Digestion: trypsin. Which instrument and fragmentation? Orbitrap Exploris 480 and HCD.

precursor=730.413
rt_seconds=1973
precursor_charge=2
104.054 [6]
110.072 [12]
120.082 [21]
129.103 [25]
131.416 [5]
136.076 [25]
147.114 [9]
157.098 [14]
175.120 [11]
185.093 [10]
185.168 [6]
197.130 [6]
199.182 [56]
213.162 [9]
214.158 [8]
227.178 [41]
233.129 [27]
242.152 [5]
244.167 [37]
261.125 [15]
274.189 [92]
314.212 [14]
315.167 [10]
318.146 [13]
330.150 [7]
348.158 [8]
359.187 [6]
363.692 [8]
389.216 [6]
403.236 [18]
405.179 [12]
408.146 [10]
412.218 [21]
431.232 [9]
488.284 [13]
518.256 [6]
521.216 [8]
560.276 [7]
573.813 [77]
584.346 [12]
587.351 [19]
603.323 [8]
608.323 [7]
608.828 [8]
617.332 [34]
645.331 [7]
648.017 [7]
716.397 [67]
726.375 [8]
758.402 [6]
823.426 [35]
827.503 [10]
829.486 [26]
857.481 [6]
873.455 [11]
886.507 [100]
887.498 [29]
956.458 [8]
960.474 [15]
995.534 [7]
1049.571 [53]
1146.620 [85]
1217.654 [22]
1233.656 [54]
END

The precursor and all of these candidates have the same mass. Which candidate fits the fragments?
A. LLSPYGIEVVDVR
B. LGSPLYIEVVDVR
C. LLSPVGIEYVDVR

Option A.

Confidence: confident, 99%
Assignments: 886.507 = y8; 274.189 = y2; 1146.620 = y10; 573.813 = y10 2+; 716.397 = y6; 199.182 = a2; 1233.656 = y11; 1049.571 = y9; 227.178 = b2; 617.332 = y11 2+; 233.129 = int. PY-CO; 829.486 = y7; 136.076 = imm Y; 587.351 = y5; 261.125 = int. PY; 314.212 = b3; 157.098 = int. SP-CO; 488.284 = y4; 318.146 = int. PYG; 405.179 = int. SPYG; 175.120 = y1; 185.093 = int. SP; 431.232 = int. PYGI; 608.828 = y11-H2O 2+ iso1; 348.158 = int. SPY; 608.323 = y11-H2O 2+; 560.276 = int. PYGIE; 389.216 = y3